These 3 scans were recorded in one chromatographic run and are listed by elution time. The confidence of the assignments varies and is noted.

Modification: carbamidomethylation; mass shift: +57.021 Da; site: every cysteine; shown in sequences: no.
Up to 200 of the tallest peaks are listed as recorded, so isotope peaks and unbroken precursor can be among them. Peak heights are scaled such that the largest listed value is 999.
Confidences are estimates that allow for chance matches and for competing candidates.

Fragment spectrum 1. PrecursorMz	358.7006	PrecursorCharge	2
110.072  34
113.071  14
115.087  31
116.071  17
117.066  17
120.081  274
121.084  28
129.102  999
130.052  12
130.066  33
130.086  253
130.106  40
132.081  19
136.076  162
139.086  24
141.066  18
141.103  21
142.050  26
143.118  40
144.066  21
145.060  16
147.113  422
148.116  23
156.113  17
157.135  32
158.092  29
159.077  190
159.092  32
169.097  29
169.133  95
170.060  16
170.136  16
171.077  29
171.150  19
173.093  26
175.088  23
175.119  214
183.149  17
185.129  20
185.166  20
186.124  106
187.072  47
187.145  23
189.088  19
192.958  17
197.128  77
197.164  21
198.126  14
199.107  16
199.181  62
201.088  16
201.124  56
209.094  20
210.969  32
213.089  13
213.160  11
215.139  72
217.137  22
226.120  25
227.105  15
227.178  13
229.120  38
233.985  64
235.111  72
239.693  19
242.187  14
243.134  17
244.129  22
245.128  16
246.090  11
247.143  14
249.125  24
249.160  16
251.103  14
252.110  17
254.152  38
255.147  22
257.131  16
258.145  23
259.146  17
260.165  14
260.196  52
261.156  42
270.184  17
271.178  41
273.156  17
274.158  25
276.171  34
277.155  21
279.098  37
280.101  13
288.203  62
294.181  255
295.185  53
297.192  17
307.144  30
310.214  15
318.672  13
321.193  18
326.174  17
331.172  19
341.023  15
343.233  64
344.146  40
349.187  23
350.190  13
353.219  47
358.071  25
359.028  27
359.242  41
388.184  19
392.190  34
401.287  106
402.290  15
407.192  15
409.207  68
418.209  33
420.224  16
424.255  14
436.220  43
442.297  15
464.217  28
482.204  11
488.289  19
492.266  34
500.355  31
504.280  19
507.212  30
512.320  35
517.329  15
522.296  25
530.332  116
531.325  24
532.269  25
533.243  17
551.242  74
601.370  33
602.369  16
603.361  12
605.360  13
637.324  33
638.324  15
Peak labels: nothing assigned
Candidates, best first: no reliable match
Neutral mass: 715.387 Da
Some peaks fit a peptide that may have been co-isolated: SGKYDLDFK, 3+, precursor 358.18. Ions: 145.060 -> b(2) | 147.113 -> y(1) | 273.156 -> b(3) | 294.181 -> y(2) | 409.207 -> y(3) | 436.220 -> b(4) | 522.296 -> y(4) | 551.242 -> b(5) | 637.324 -> y(5)

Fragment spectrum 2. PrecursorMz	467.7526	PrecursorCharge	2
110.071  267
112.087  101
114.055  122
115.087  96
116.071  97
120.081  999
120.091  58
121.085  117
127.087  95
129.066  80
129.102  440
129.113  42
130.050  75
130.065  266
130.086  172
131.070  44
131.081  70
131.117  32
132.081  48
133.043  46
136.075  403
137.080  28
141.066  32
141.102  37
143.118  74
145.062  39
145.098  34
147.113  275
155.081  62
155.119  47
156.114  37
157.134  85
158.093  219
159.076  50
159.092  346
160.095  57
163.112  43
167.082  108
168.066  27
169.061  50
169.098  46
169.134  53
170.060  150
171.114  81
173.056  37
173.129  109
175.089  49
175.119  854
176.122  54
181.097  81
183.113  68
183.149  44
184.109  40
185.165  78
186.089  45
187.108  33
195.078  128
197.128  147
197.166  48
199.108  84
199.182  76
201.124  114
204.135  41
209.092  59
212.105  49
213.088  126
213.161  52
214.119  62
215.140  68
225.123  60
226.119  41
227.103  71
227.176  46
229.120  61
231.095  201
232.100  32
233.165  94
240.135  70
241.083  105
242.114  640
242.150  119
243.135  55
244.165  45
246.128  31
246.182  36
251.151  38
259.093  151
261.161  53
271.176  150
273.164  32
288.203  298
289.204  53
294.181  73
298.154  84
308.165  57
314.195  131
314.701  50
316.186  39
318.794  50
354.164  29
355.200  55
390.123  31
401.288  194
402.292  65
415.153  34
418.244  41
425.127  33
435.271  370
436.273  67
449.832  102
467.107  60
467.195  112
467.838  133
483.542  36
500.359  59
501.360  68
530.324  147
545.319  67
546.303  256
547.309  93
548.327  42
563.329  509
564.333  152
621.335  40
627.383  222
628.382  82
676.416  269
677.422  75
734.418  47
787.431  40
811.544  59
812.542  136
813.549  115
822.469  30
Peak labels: 175.119 -> y(1) | 435.271 -> y(3) | 563.329 -> y(4) | 676.416 -> y(5) | 259.093 -> b(2) | 158.093 -> y(1)-NH3 | 418.244 -> y(3)-NH3 | 545.319 -> y(4)-H2O | 546.303 -> y(4)-NH3 | 241.083 -> b(2)-H2O | 354.164 -> b(3)-H2O | 231.095 -> a(2) | 112.087 -> Imm-R-NH3 | 120.081 -> Imm-F | 129.113 -> Imm-R | 121.085 -> Imm-F isotope | 176.122 -> y(1) isotope | 232.100 -> a(2) isotope | 436.273 -> y(3) isotope | 547.309 -> y(4)-NH3 isotope | 564.333 -> y(4) isotope | 677.422 -> y(5) isotope
Candidates, best first: {"EELQIFR": 0.45, "EELQFIR": 0.10, "something unlisted": 0.45}
These differ by one swap of neighbours.
Neutral mass: 933.491 Da

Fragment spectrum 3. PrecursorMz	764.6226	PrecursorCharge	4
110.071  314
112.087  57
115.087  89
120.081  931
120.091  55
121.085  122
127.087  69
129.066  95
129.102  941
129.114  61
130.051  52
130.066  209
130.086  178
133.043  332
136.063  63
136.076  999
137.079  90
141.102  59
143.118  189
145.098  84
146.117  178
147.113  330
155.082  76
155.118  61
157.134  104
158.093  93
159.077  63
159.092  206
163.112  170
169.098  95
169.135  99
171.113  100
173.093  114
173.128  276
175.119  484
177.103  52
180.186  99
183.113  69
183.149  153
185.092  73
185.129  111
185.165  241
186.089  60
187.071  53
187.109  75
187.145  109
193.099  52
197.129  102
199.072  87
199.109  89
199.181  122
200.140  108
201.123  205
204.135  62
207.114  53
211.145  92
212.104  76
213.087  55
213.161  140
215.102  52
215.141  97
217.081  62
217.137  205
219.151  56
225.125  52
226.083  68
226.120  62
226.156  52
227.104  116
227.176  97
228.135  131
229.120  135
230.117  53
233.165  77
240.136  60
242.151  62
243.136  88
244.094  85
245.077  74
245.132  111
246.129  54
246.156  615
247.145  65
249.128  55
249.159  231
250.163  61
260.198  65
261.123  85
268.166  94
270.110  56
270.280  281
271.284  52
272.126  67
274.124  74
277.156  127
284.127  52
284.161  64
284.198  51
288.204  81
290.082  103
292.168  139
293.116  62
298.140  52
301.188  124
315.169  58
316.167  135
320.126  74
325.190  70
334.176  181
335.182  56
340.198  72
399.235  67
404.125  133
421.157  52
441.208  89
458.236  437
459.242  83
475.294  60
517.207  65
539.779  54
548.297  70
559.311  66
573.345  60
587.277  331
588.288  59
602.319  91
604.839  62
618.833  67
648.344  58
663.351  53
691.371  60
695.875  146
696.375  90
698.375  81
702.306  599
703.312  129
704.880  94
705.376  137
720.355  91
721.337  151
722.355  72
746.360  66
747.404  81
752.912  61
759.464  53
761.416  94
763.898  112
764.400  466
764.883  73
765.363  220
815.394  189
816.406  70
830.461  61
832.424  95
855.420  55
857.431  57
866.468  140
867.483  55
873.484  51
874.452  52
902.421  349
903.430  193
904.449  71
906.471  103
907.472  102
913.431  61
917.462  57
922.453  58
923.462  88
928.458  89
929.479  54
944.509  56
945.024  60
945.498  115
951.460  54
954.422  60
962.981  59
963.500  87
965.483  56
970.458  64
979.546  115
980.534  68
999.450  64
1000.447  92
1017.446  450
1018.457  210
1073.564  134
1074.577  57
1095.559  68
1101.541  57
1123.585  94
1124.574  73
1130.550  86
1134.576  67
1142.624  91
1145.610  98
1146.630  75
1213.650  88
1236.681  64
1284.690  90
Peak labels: nothing assigned
Candidates, best first: not identified
Neutral mass: 3054.461 Da
Some peaks fit a peptide that may have been co-isolated: MLAAYLYEVSQLK, 2+, precursor 764.91. Ions: 147.113 -> y(1) | 245.132 -> b(2) | 260.198 -> y(2) | 316.167 -> b(3) | 663.351 -> b(6) | 866.468 -> y(7) | 979.546 -> y(8) | 1213.650 -> y(10) | 1284.690 -> y(11)

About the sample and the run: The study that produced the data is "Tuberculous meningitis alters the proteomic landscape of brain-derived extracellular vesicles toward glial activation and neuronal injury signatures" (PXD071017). Sample species: Oryctolagus cuniculus. The digestion used trypsin. Spectra from Orbitrap Exploris 240.